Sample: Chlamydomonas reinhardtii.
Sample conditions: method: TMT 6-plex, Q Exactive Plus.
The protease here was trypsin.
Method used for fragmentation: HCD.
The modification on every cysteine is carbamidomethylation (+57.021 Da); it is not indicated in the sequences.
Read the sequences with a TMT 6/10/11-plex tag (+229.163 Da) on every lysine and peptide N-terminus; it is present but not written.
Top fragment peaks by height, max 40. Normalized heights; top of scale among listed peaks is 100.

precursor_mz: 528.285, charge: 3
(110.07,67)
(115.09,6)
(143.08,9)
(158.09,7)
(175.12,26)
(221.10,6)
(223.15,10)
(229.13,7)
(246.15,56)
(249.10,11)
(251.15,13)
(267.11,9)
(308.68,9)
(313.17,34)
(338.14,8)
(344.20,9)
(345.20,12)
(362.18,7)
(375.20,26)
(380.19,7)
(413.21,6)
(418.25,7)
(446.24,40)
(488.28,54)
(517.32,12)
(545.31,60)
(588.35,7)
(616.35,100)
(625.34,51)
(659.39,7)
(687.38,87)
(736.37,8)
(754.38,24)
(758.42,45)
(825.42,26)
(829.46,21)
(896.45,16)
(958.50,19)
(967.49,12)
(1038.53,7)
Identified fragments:
110.07 → imm. H
115.09 → int AA-CO
143.08 → int AA
158.09 → y1-NH3
175.12 → y1
223.15 → int HL-CO
229.13 → y2-NH3
246.15 → y2
249.10 → int EH-H2O
251.15 → int HL
267.11 → int EH
313.17 → y5(2+)
338.14 → int AEH
345.20 → b1
362.18 → int EHL-H2O
375.20 → y3
380.19 → int EHL
413.21 → y7(2+)
418.25 → a2
446.24 → b2
488.28 → y4
517.32 → a3
545.31 → b3
588.35 → a4
616.35 → b4
625.34 → y5
659.39 → a5
687.38 → b5
736.37 → y6-H2O
754.38 → y6
758.42 → b6
825.42 → y7
829.46 → b7
896.45 → y8
958.50 → b8
967.49 → y9
1038.53 → y10
Interpretation: DTVAAAAEHLEAR
Chance of being right: 99%
Elemental formula: C64[13C]4H112N19[15N]O23; Calculated monoisotopic mass: 1581.8314 Da; Explained intensity: 97%; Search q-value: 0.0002; Source protein: Radial spike protein 8 (RSP8, Q27YU6); Residues: 324-336; Taxon: Chlamydomonas reinhardtii; Order not fixed by the main ion series: none